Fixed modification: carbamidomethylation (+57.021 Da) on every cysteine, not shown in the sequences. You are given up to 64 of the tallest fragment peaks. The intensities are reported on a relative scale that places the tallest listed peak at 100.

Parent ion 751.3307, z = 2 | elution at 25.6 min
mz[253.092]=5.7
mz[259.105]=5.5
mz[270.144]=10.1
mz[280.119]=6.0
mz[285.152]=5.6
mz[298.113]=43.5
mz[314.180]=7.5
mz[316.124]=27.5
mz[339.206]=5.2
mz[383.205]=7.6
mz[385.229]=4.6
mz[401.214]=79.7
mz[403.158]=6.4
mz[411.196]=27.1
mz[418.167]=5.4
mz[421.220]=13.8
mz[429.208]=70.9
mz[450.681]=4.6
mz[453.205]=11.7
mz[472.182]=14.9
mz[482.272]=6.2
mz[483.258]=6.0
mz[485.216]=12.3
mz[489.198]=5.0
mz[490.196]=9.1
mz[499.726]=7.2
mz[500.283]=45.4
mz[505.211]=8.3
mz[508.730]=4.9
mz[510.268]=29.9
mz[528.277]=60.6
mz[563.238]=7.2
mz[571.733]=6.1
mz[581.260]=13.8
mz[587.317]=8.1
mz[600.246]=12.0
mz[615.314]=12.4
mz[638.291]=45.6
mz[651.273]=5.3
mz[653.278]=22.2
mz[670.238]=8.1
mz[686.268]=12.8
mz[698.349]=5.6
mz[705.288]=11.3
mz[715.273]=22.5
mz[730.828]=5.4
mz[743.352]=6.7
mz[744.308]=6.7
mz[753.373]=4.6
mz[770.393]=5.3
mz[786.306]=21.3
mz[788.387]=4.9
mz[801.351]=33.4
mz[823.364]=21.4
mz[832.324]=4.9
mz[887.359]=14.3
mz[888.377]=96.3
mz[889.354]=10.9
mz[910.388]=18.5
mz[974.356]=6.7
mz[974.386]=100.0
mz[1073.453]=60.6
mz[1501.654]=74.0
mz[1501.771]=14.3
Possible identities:
* SGGGGLVSTADDYM[+15.9949]R | very strong
Elemental formula: C60H96N18O25S | Calculated mass: 1500.6515 Da | Error: -3.1 ppm | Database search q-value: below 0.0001 | From protein: Beta-lactamase family protein (CCNA_03294, A0A0H3CB89) | Protein positions: 267-281 | Taxon: Caulobacter vibrioides | Measured neutral mass: 1500.647 Da
Identified fragments: {"485.216": "y3", "600.246": "y4", "715.273": "y5", "786.306": "y6", "887.359": "y7", "974.386": "y8", "1073.453": "y9", "259.105": "b4", "316.124": "b5", "429.208": "b6", "528.277": "b7", "615.314": "b8", "421.220": "y3-CH4SO", "651.273": "y5-CH4SO", "910.388": "y8-CH4SO", "298.113": "b5-H2O", "411.196": "b6-H2O", "510.268": "b7-H2O", "698.349": "b9-H2O", "401.214": "a6", "500.283": "a7", "587.317": "a8", "1501.654": "prec"}

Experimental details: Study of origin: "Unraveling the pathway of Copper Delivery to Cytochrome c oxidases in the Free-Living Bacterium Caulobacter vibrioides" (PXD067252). Taxon: Caulobacter vibrioides NA1000. The sample: strain: NA1000; material: whole cells. Cleavage enzyme: trypsin. The peptides were measured on timsTOF Pro.